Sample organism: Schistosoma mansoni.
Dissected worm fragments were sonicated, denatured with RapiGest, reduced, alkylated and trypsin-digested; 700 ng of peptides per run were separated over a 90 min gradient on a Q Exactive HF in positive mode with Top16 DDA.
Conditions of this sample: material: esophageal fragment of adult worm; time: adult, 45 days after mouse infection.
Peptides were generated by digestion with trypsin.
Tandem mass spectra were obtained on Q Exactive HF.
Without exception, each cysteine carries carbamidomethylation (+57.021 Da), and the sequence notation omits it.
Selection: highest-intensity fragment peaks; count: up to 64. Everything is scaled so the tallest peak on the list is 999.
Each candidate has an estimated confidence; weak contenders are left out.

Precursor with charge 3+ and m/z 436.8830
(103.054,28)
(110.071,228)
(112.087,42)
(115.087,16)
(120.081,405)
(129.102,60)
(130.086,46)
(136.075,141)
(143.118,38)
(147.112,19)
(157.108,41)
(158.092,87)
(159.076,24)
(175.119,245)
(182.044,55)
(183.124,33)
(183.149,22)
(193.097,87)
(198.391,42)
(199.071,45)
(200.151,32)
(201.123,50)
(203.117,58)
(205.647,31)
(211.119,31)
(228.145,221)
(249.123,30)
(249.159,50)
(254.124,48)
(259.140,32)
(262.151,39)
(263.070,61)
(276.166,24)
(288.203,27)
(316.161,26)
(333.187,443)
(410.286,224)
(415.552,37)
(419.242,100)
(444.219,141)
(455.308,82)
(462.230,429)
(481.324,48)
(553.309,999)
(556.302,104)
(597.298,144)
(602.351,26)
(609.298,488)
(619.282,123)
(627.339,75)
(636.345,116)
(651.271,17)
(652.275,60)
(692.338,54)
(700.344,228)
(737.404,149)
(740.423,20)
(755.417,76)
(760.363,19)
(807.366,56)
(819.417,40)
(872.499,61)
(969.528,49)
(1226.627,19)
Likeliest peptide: RAPIDM[Oxidation]FEGTR (99%)
Chemical formula: C55H89N17O18S
Calculated mass: 1307.6292 Da
Precursor error: -1.6 ppm
Matched intensity: 62%
Bonds covered: 7 of 10
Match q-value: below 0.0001
Precursor neutral mass: 1307.627 Da
Order not shown by the fragments: R1-A2, P3-D5
Peak annotations:
112.09 → imm R-NH3
120.08 → imm F
157.11 → y1-H2O
158.09 → y1-NH3
159.08 → internal-GT
175.12 → y1
200.15 → a2
211.12 → b2-NH3
228.15 → b2
259.14 → y2-NH3
263.07 → internal-DM[Oxidation]
276.17 → y2
316.16 → y3-NH3
333.19 → y3
415.55 → parent-CH4SO^3+
444.22 → y4-H2O
462.23 → y4
553.31 → b5
609.30 → y5
636.35 → b6-CH4SO
692.34 → y6-CH4SO
700.34 → b6
807.37 → y7-CH4SO